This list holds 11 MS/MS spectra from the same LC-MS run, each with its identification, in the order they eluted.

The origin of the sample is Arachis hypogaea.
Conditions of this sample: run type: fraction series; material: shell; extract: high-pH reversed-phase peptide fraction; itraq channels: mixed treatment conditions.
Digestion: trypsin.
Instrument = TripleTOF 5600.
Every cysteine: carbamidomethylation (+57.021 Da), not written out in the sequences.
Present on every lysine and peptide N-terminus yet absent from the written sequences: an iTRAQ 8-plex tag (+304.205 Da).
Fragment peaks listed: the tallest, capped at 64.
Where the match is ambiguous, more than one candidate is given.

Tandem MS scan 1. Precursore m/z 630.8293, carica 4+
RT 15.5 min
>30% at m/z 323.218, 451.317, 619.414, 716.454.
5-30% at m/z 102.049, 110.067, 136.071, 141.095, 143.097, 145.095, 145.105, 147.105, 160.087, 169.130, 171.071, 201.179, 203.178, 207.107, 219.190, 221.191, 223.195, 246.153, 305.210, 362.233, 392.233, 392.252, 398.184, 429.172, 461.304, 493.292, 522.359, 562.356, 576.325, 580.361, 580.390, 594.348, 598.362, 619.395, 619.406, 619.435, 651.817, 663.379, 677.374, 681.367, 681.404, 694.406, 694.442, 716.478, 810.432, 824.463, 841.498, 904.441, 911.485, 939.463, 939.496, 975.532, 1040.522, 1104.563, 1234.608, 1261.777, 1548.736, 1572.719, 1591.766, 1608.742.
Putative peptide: STTSEETSSGSSSFFNEK (0.99)
PTMs: only the fixed ones; Mass error: +30.0 ppm; Bonds covered: 9 of 17; Organism: Arachis hypogaea
Peaks accounted for: 392.252 is b1 | 451.317 is y1 | 493.292 is b2 | 562.356 is y2-H2O | 576.325 is b3-H2O | 580.361 is y2 | 594.348 is b3 | 677.374 is y3-NH3 | 681.367 is b4 | 694.406 is y3 | 939.463 is b6 | 1040.522 is b7

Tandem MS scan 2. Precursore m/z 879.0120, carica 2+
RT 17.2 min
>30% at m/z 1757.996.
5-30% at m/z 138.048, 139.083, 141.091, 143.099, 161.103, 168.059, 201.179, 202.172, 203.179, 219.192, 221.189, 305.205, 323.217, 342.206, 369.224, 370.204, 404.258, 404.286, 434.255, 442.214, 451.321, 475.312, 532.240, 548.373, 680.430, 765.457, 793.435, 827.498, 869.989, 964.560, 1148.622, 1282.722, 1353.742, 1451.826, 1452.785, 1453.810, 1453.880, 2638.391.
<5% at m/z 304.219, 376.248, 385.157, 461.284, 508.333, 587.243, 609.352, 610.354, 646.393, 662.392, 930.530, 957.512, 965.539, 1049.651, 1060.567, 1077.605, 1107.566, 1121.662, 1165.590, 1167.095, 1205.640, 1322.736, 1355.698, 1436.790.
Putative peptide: VAGNFHFATGK (0.99)
PTMs: only the fixed ones; Mass error: +12.1 ppm; Bonds covered: 9 of 10
Peaks accounted for: 404.286 is b1 | 451.321 is y1 | 475.312 is b2 | 508.333 is y2 | 646.393 is b4 | 680.430 is y4 | 765.457 is a5 | 793.435 is b5 | 827.498 is y5 | 869.989 is prec-H2O++ | 930.530 is b6 | 964.560 is y6 | 1060.567 is b7-NH3 | 1077.605 is b7 | 1148.622 is b8 | 1353.742 is y10

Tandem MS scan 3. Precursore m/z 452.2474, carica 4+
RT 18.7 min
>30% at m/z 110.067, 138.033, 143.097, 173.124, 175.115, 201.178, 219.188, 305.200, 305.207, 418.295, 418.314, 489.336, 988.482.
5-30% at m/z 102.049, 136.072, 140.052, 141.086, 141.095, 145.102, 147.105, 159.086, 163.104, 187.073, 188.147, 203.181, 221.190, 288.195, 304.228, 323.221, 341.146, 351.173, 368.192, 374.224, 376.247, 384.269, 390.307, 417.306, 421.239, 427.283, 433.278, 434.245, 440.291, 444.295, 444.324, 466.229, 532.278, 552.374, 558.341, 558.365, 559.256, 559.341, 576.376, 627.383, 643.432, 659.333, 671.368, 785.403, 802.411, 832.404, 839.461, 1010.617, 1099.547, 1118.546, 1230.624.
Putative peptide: LASLEGENEDLRR (0.99)
PTMs: only the fixed ones; Mass error: +1.1 ppm; Bonds covered: 9 of 12
Peaks accounted for: 390.307 is a1 | 418.295 is b1 | 427.283 is y3-NH3 | 444.295 is y3 | 466.229 is y7++ | 489.336 is b2 | 558.365 is b3-H2O | 559.256 is y9++ | 559.341 is y4 | 576.376 is b3 | 659.333 is y11++ | 785.403 is y6-NH3 | 802.411 is y6 | 988.482 is y8 | 1230.624 is y10

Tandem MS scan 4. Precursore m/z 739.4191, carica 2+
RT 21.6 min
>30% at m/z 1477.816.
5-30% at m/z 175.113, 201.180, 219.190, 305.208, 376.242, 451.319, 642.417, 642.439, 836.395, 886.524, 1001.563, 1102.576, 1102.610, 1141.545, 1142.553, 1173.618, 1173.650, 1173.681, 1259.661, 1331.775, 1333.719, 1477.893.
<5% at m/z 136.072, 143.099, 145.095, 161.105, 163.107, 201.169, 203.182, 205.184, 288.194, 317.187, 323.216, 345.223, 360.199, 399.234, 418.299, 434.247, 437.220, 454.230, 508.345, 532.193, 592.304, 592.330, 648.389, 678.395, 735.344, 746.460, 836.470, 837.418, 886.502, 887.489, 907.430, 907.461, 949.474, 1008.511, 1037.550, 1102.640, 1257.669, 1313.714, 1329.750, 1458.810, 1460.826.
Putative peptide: ATDEDLIAGIR (0.90)
PTMs: only the fixed ones; Mass error: +9.9 ppm; Bonds covered: 5 of 10
Peaks accounted for: 345.223 is y3 | 399.234 is y4-NH3 | 592.330 is b3 | 642.439 is y6 | 836.395 is b5 | 886.502 is y8 | 949.474 is b6 | 1102.576 is y10 | 1477.816 is prec

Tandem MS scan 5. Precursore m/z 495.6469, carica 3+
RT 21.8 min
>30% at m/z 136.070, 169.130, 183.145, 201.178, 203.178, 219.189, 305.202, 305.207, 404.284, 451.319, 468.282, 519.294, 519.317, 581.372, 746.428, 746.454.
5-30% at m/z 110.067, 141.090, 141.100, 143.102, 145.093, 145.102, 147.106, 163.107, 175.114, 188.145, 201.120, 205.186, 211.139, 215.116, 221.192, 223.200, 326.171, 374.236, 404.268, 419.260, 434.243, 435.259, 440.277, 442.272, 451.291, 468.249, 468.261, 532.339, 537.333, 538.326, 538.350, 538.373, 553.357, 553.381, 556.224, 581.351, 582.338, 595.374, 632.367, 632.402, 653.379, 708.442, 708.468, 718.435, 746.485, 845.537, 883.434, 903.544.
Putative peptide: YLPVGSLK (0.99)
PTMs: only the fixed ones; Mass error: -2.4 ppm; Bonds covered: 5 of 7
Peaks accounted for: 404.268 is y5++ | 440.277 is a1 | 451.319 is y1 | 468.282 is b1 | 553.357 is a2 | 581.351 is b2 | 708.468 is y4 | 903.544 is b6-H2O

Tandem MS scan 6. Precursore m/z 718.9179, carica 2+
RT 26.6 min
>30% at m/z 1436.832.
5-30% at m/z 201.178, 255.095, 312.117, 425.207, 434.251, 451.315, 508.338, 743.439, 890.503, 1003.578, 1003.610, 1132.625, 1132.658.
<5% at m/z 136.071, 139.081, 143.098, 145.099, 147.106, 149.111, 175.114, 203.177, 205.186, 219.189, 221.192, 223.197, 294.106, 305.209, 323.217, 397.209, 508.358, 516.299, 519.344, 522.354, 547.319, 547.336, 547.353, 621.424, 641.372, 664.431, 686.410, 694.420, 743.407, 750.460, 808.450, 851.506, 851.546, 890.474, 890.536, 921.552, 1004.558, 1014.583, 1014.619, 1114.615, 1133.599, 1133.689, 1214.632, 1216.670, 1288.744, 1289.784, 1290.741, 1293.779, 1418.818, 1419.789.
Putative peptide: ELFGGIGQVGR (0.90)
PTMs: only the fixed ones; Mass error: +8.5 ppm; Bonds covered: 5 of 10
Peaks accounted for: 434.251 is b1 | 516.299 is y5 | 519.344 is a2 | 547.336 is b2 | 694.420 is b3 | 743.407 is y8 | 808.450 is b5 | 890.474 is y9 | 921.552 is b6 | 1003.578 is y10

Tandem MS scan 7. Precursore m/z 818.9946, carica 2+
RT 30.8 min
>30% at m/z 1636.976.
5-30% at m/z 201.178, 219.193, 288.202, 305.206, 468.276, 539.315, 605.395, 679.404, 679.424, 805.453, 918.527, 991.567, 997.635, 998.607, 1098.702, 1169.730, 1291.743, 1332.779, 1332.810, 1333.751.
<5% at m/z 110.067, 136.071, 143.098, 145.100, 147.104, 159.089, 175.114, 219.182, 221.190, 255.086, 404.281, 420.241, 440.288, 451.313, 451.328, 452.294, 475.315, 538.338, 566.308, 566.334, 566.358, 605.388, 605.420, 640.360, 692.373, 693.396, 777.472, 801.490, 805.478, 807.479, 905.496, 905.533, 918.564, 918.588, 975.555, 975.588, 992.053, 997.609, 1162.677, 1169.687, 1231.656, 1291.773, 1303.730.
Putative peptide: YATPVLLSAEIR (0.90)
PTMs: only the fixed ones; Mass error: +14.9 ppm; Bonds covered: 5 of 11; Organism: Arachis hypogaea
Peaks accounted for: 288.202 is y2 | 440.288 is a1 | 468.276 is b1 | 539.315 is b2 | 640.360 is b3 | 801.490 is y7 | 997.609 is y9 | 1169.687 is y11

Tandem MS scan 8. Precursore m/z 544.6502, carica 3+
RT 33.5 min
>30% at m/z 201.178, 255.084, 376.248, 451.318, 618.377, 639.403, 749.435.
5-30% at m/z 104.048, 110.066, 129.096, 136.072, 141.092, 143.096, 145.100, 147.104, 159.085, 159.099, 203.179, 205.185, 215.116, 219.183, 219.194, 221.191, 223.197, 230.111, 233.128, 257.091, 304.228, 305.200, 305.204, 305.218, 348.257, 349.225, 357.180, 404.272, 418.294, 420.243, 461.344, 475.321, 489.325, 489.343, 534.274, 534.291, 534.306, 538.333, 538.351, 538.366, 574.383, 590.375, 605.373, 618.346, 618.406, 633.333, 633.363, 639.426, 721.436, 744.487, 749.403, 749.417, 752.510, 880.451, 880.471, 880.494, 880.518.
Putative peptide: ALEMMLTSK (0.99)
PTMs: only the fixed ones; Mass error: +2.5 ppm; Bonds covered: 8 of 8
Peaks accounted for: 348.257 is a1 | 376.248 is b1 | 451.318 is y1 | 461.344 is a2 | 489.325 is b2 | 538.351 is y2 | 590.375 is a3 | 618.377 is b3 | 639.403 is y3 | 749.417 is b4 | 880.451 is b5

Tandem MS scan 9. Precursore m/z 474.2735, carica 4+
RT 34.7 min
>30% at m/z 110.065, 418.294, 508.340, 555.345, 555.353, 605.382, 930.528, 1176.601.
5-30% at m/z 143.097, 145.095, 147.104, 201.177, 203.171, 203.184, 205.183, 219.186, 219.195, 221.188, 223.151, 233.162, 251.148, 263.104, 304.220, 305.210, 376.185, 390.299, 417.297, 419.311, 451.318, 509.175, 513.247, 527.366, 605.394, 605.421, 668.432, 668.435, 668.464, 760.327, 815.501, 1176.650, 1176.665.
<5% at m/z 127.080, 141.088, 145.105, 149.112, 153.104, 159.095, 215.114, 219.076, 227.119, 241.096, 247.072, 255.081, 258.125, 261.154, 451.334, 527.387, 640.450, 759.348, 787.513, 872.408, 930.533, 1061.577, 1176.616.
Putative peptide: IHLFDMDIPGK (0.99)
PTMs: only the fixed ones; Mass error: +0.3 ppm; Bonds covered: 10 of 10
Peaks accounted for: 247.072 is int. DM | 251.148 is int. HL | 263.104 is int. FD | 305.210 is tag ion | 376.185 is int. LFD | 390.299 is a1 | 418.294 is b1 | 451.318 is y1 | 508.340 is y2 | 513.247 is int. HLFD | 527.366 is a2 | 555.353 is b2 | 605.394 is y3 | 640.450 is a3 | 668.435 is b3 | 787.513 is a4 | 815.501 is b4 | 930.533 is b5 | 1061.577 is b6 | 1176.601 is b7

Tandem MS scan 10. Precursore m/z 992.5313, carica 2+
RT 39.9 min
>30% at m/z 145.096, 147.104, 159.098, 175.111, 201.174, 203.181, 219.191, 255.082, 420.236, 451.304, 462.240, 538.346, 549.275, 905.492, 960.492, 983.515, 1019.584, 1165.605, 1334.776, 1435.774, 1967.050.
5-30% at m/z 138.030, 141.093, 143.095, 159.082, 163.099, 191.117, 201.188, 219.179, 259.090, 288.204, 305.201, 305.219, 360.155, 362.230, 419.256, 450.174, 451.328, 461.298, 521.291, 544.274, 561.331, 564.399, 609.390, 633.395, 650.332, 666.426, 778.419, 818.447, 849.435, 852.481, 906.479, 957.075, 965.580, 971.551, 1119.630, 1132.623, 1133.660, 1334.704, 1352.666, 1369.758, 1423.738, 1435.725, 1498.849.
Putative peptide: DETGASLTSWAVWTR (0.90)
PTMs: only the fixed ones; Mass error: +24.0 ppm; Bonds covered: 5 of 14
Peaks accounted for: 420.236 is b1 | 462.240 is y3 | 521.291 is a2 | 544.274 is y4-NH3 | 549.275 is b2 | 650.332 is b3 | 960.492 is b7-H2O | 983.515 is prec-H2O++ | 1334.704 is y12 | 1352.666 is b10 | 1435.725 is y13

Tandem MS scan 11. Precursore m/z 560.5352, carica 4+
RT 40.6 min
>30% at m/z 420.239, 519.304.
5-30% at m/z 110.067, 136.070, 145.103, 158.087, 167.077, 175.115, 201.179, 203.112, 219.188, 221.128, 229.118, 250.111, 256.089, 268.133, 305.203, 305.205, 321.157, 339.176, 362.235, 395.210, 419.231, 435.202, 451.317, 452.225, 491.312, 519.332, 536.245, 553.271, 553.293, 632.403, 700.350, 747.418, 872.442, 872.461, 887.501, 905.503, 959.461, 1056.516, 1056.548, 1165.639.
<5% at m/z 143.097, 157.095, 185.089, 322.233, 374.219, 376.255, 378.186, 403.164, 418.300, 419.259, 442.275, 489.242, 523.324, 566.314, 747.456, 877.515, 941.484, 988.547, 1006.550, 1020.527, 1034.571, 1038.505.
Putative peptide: DVLDGTFMPSTAFTGGYR (0.99)
PTMs: only the fixed ones; Mass error: +8.2 ppm; Bonds covered: 12 of 17
Peaks accounted for: 229.118 is int. LD | 268.133 is y5-H2O++ | 321.157 is y2-NH3 | 395.210 is y3 | 420.239 is b1 | 435.202 is y4-NH3 | 452.225 is y4 | 491.312 is a2 | 519.304 is b2 | 536.245 is y5-NH3 | 553.271 is y5 | 632.403 is b3 | 700.350 is y6 | 747.418 is b4 | 872.442 is y8 | 905.503 is b6 | 959.461 is y9 | 1038.505 is y10-H2O | 1056.516 is y10